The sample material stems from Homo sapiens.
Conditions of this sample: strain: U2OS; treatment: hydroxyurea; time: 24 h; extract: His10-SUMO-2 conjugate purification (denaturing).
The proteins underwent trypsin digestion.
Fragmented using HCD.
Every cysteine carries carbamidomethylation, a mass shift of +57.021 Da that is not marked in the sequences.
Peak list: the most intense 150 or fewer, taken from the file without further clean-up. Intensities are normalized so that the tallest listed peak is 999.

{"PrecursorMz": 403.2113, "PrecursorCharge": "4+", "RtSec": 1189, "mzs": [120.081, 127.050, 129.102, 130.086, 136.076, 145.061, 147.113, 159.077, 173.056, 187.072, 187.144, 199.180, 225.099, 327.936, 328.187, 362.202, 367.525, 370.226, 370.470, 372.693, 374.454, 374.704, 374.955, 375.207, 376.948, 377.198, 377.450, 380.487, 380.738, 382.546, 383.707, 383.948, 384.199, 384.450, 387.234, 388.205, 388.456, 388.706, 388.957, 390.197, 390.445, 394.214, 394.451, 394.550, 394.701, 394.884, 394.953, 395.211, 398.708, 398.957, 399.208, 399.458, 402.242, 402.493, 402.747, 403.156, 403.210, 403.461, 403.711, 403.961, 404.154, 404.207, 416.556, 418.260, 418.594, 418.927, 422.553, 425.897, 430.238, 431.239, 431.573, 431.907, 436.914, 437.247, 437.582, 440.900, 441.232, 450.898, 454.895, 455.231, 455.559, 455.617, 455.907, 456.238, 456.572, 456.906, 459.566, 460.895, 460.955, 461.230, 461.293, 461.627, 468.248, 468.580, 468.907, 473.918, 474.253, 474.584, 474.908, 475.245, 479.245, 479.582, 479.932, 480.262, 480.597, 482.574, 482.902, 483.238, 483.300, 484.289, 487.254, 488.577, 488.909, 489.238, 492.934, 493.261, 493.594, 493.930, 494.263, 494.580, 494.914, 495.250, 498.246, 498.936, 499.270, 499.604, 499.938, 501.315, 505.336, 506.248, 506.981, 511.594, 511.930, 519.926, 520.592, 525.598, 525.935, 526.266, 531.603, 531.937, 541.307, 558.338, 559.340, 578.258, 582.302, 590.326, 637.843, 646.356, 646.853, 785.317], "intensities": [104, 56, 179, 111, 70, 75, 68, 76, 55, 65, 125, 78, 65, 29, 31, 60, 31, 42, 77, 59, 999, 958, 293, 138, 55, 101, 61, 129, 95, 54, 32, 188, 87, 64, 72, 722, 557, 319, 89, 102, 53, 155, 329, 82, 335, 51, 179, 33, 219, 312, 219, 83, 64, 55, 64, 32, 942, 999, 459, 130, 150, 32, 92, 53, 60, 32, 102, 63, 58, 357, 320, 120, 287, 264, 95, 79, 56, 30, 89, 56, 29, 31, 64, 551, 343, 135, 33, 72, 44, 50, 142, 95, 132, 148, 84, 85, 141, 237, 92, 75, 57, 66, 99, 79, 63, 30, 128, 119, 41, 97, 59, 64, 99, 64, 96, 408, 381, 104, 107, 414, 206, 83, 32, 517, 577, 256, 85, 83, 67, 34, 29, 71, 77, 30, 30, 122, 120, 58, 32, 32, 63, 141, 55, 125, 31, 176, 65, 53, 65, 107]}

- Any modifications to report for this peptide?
  None to report.

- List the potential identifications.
  DGEFRRYQGPRTK
Probability correct: 99%
Next best: none in contention

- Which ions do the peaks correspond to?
  120.081 is imm(F), 129.102 is y1-H2O, 130.086 is y1-NH3, 136.076 is imm(Y), 145.061 is a2, 147.113 is y1, 173.056 is b2, 327.936 is y10(4+), 328.187 is y10(4+) isotope, 374.454 is y12(4+), 374.704 is y12(4+) isotope, 374.955 is y12(4+) 2nd isotope, 375.207 is y12(4+) 3rd isotope, 387.234 is y3-NH3, 398.708 is parent-H2O(4+), 398.957 is parent-NH3(4+), 399.208 is parent-NH3(4+) isotope, 399.458 is parent-NH3(4+) 2nd isotope, 403.210 is parent(4+), 403.461 is parent(4+) isotope, 403.711 is parent(4+) 2nd isotope, 403.961 is parent(4+) 3rd isotope, 436.914 is y10(3+), 437.247 is y10(3+) isotope, 437.582 is y10(3+) 2nd isotope, 454.895 is b11(3+), 455.231 is b11(3+) isotope, 479.932 is y11(3+), 480.262 is y11(3+) isotope, 480.597 is y11(3+) 2nd isotope, 483.300 is y4-H2O, 484.289 is y4-NH3, 488.577 is b12(3+), 488.909 is b12(3+) isotope, 498.936 is y12(3+), 499.270 is y12(3+) isotope, 499.604 is y12(3+) 2nd isotope, 499.938 is y12(3+) 3rd isotope, 501.315 is y4, 541.307 is y5-NH3, 558.338 is y5, 559.340 is y5 isotope, 646.356 is y10-NH3(2+), 646.853 is y10-NH3(2+) isotope